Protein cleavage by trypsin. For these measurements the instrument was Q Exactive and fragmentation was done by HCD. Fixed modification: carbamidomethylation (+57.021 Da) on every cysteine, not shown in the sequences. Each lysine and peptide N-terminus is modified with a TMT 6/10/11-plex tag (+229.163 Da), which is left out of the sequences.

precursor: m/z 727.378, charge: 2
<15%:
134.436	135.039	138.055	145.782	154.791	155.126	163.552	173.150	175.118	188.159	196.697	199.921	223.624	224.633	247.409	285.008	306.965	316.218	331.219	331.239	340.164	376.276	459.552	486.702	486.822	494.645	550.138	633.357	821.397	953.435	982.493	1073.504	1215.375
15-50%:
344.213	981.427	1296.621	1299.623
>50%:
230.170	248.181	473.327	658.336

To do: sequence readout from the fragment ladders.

The neutral mass is 1452.741 Da for the 2+ precursor at m/z 727.378.

y ions in order from the C-terminus, measured from water plus a proton (19.018):
y1 376.276: +357.258 = K(+229.16)
y2 473.327: +97.051 = P
y3 633.357: +160.030 = C(+57.02)
y ion 982.493: +349.136 = a gap that could be W + Y
What is left from the last y ion to MH+: 471.26 = a gap that could be N + Q, after taking off the terminal +229.16

b ladder, read from the N-terminal end, beginning with a proton (1.007):
b1 344.213: +343.206 = N with the terminal +229.16
b ion 658.336: +314.123 = a gap that could be Q + W
b ion 821.397: +163.061 = Y
b ion 981.427: +160.030 = C(+57.02)
From the final b ion to the whole peptide (MH+ minus water): 454.31 = a gap that could be K(+229.16) + P

Given the precursor mass, the b ion at 344.213 and the y ion at 982.493 break bonds that are 128.05 apart: Q
Given the precursor mass, the b ion at 658.336 and the y ion at 982.493 break bonds that are 186.07 apart: a gap that could be W, or A + D, or E + G

So far the sequence reads NQ[gap 186.07]YCPK, with masses in place of the unread parts.

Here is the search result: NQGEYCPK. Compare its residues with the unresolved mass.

The gap of 186.07 is GE, calculated 186.064.
Whole peptide: calculated 1452.744 Da, measured 1452.741.

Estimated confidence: 99%
Assigned peaks:
376.276  y1
473.327  y2
633.357  y3
982.493  y6
344.213  b1
658.336  b4
821.397  b5
981.427  b6
316.218  a1
953.435  a6
230.170  intact tag